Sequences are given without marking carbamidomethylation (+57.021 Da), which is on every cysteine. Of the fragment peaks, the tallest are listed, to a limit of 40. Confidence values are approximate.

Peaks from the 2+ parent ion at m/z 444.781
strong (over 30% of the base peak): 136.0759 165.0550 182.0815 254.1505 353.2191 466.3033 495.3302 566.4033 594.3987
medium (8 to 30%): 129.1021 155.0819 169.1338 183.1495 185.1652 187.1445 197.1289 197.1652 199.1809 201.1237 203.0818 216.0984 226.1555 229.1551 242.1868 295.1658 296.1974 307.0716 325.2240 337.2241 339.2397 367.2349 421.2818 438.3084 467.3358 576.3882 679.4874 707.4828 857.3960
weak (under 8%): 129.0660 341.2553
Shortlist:
1. KLGPVVIY, probability 99%
Modified residues: none | Theoretical neutral mass: 887.5480 Da | Share of listed intensity explained: 58% | Bond coverage: 4 of 7 | Protein: Large ribosomal subunit protein uL4 (rpl-4, O02056) | Protein's organism: Caenorhabditis elegans | Observed mass: 887.547 Da | Peptide ends: one end was not made by the enzyme
Identified fragments: b6 at 594.3987; y1 at 182.0815; Imm-Y at 136.0759; a6 at 566.4033; b5 at 495.3302; int(GPVV) at 353.2191; int(GPV) at 254.1505; int(PVV) at 296.1974; a5 at 467.3358; y2 at 295.1658; int(LGPV) at 367.2349; b7 at 707.4828; a7 at 679.4874; b6-H2O at 576.3882; b2 at 242.1868

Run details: The sample was obtained from Caenorhabditis elegans. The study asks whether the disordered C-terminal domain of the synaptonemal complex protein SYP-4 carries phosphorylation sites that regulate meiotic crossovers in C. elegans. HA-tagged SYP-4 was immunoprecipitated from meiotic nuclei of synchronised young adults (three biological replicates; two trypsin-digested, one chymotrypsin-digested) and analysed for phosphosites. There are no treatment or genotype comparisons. Sample conditions: strain: syp-4::ha(ie29); gfp::cosa-1(meIs8); genotype: HA-tagged SYP-4, GFP-tagged COSA-1; material: meiotic nuclei from germline; time: young adult (48 hours after L1); medium: peptone-enriched nematode growth medium with E. coli OP50; treatment: bait: anti-HA antibody (SYP-4::HA); extract: anti-HA immunoprecipitation, in-gel digestion. Proteins were cut into peptides with chymotrypsin.